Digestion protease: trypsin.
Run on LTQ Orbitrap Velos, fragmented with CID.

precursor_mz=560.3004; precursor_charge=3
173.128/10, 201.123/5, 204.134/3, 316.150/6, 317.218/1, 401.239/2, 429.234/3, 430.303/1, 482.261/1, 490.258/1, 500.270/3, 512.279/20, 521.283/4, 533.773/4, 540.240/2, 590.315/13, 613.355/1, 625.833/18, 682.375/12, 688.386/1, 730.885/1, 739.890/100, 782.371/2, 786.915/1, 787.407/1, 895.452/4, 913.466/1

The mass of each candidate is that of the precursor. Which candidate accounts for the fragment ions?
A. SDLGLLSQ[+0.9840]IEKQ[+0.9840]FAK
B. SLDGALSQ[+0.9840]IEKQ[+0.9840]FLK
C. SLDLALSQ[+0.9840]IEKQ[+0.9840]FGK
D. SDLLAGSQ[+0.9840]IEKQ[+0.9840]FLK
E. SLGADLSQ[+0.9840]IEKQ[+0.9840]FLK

Selected: C, SLDLALSQ[+0.9840]IEKQ[+0.9840]FGK. b and y ions matched in the spectrum: 2 for A, 5 for B, 12 for C, 7 for D and 3 for E.

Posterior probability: 90%
Ions assigned: a2 (173.128), b2 (201.123), y2 (204.134), b3 (316.150), a4 (401.239), b4 (429.234), b5-H2O (482.261), y8++ (490.258), b5 (500.270), y9++ (533.773), y10++ (590.315), b6 (613.355), y11++ (625.833), y12++ (682.375), y13-H2O++ (730.885), y13++ (739.890)